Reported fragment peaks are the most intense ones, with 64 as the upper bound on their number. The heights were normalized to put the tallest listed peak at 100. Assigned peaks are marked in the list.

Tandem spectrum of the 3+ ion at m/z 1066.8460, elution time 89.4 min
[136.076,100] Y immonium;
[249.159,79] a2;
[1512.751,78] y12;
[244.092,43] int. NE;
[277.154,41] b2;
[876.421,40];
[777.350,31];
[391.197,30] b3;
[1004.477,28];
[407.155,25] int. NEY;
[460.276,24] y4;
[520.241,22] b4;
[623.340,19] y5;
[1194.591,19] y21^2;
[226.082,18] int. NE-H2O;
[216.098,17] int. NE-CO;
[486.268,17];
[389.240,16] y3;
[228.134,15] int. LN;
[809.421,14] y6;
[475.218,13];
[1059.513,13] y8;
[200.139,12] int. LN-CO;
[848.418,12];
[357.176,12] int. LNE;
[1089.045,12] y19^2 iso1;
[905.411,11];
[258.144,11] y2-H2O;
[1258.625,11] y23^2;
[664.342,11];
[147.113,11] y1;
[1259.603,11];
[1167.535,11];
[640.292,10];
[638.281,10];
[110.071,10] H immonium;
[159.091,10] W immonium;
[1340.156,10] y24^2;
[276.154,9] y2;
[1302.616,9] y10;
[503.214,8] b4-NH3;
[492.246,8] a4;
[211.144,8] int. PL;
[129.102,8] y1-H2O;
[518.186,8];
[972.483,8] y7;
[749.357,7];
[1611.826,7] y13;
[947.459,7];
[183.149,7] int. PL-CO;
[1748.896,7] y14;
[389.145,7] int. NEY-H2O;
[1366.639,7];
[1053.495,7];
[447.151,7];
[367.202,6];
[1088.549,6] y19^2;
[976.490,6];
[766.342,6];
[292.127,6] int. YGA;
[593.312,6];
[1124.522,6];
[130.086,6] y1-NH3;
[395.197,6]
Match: YLNEYGAPDAGGLEHVPLGWSYWYALEK
Certainty: almost certain
Modifications: none; Molecular formula: C152H208N34O43; Calculated mass: 3197.5135 Da; Share of listed intensity explained: 73%; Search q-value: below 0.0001; Protein: N-acetylglucosamine-6-sulfatase (GNS, P15586); Position in protein: 150-177; Species: Homo sapiens; Neutral mass: 3197.516 Da; Order not shown by the fragments: Y1-L2, G6-A7, P8-D9, A10-E14, P17-L18, G19-W20

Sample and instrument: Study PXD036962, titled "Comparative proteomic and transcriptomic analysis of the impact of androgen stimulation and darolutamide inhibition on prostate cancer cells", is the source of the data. Derived from Homo sapiens. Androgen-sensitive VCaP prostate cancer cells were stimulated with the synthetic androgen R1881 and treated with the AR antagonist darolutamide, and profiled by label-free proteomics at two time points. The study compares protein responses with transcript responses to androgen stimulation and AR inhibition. Sample conditions: strain: VCaP; material: prostate cancer cell line. Peptides were produced with trypsin as the protease. Instrument: Q Exactive Plus, HCD.